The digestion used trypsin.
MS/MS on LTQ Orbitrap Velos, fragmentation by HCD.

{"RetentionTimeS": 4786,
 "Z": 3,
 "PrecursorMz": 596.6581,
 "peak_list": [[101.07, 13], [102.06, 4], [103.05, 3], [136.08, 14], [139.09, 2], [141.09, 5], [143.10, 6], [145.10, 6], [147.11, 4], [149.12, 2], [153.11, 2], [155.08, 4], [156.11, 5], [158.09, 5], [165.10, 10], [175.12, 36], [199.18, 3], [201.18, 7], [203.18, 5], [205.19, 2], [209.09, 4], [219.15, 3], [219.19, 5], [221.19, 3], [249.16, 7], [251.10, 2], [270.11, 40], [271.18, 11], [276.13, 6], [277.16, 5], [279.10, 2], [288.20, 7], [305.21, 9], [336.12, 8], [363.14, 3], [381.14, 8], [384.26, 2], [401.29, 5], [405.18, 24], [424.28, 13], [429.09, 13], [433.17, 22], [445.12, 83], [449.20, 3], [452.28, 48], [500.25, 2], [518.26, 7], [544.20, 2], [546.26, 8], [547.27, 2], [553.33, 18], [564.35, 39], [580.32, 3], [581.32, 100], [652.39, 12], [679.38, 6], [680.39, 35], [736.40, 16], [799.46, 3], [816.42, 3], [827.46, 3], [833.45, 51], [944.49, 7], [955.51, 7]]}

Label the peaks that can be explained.
y1 +R 175.12, y2 +I 288.20, y3 +I 401.29, y4 +Y 564.35, y5 +D 679.38, y6 +G 736.40, y7 +P 833.45, b1 +[iTRAQ8plex]-F 452.28, b2 +E 581.32, b3 +V 680.39, b4 +F 827.46, b5 +Q 955.51, y1-NH3 158.09, y2-NH3 271.18, y3-NH3 384.26, y7-NH3 816.42, y8-NH3 944.49, a1 424.28, a2 553.33, a3 652.39, a4 799.46, internal-PG 155.08, internal-YI-CO 249.16, internal-DY-CO 251.10, internal-PGD 270.11, internal-FQ 276.13, internal-YI 277.16, internal-DY 279.10, internal-GDY 336.12, internal-PGDY 433.17, internal-GDYI 449.20, internal-PGDYI 546.26, imm(Q) 101.07, imm(E) 102.06, imm(Y) 136.08, whole tag 305.21

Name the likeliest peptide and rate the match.
[iTRAQ8plex]-FEVFQPGDYIIR
Reliability: firm
Lower-ranked matches: -

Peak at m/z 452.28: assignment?
At m/z 452.28 the ion is b1, which denotes the first residue (F), charge 1+.

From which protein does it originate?
Potassium/sodium hyperpolarization-activated cyclic nucleotide-gated channel 1 (Hcn1, Q9JKB0, Rattus norvegicus), residues 482 to 493 (other genes whose proteins hold it: 2).

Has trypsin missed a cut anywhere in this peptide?
No.